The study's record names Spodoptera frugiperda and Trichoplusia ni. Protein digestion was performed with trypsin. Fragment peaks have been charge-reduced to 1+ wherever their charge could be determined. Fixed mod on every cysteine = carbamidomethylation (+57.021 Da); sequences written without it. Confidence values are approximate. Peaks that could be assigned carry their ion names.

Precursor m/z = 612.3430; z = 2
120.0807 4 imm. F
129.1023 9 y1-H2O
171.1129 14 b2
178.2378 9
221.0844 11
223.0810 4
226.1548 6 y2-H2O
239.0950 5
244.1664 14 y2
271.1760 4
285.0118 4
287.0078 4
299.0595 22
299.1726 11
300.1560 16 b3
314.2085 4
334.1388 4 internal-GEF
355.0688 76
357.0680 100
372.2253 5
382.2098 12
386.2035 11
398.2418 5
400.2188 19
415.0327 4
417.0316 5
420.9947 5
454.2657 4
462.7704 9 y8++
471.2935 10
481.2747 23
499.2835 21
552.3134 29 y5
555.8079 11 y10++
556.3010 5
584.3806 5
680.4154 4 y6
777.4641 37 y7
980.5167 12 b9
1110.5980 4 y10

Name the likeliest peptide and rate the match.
{"IGEFPKPPNPK": "99%"}

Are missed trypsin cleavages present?
Zero.

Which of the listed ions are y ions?
y2, y5, y6, y7, y8 and y10.